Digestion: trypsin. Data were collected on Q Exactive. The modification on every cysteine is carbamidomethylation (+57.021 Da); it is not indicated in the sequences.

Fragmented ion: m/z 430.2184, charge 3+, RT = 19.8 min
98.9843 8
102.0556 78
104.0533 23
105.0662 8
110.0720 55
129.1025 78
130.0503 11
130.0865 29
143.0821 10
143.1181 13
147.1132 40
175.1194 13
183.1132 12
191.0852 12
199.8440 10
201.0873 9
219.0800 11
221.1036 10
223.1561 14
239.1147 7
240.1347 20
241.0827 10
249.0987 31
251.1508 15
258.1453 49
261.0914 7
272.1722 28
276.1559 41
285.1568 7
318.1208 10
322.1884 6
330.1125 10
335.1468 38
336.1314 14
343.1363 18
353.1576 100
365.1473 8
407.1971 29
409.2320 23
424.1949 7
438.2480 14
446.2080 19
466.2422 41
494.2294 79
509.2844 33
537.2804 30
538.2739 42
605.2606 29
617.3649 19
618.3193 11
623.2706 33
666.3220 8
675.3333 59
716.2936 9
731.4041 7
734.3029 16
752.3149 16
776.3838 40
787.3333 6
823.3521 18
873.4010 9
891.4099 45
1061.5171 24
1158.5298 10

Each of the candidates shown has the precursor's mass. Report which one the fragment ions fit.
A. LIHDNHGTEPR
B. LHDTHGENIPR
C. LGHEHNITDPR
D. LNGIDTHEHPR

D, peptide LNGIDTHEHPR.

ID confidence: near certain
Labelled peaks: 175.1194 y1 | 272.1722 y2 | 409.2320 y3 | 538.2739 y4 | 675.3333 y5 | 776.3838 y6 | 891.4099 y7 | 446.2080 y7++ | 1061.5171 y9 | 285.1568 b3 | 873.4010 y7-H2O | 1158.5298 y10-NH3 | 102.0556 immonium E | 110.0720 immonium H
Probably mixed in: SQHIAEESMEK [z=3] - 147.1132 y1 | 276.1559 y2 | 353.1576 b3 | 407.1971 y3 | 466.2422 b4 | 494.2294 y4 | 537.2804 b5 | 623.2706 y5 | 666.3220 b6 | 752.3149 y6 | 823.3521 y7